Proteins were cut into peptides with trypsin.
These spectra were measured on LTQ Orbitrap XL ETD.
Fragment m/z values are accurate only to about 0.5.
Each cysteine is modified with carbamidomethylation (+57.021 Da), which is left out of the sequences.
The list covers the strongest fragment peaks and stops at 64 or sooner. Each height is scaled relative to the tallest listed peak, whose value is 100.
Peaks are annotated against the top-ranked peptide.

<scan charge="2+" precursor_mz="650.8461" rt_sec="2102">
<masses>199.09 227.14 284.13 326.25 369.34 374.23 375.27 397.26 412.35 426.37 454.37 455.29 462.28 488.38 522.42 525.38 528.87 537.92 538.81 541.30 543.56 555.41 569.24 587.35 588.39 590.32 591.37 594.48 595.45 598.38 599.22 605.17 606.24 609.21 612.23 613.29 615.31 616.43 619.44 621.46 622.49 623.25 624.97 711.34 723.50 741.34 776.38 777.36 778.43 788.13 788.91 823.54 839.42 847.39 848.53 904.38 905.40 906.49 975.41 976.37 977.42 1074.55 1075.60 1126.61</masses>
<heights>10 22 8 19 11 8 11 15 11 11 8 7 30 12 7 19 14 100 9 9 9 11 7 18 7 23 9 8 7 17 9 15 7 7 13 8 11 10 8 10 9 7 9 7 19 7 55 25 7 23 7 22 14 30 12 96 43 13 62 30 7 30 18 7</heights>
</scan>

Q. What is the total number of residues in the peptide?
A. Residues: 13.

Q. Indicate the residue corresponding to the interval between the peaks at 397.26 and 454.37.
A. Observed 57.11, residue mass 57.02, matched to glycine (G).

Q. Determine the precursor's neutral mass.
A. The expression (m/z − 1.00728) × 2 evaluates to 1299.678 Da.

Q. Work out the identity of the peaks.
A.
375.27: y3 +AER
462.28: y4 +S
590.32: y5 +Q
776.38: y7 +EG
847.39: y8 +A
904.38: y9 +G
975.41: y10 +A
488.38: y10++
1074.55: y11 +V
537.92: y11++
594.48: y12++ +I
227.14: b2 +LI
326.25: b3 +V
397.26: b4 +A
454.37: b5 +G
525.38: b6 +A
711.34: b8 +EG
839.42: b9 +Q
1126.61: b12 +SAE
199.09: a2
369.34: a4
426.37: a5
591.37: y5 isotope
777.36: y7 isotope
848.53: y8 isotope
905.40: y9 isotope
976.37: y10 isotope
1075.60: y11 isotope

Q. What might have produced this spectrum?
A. LIVAGAEGQSAER (prob. 0.99)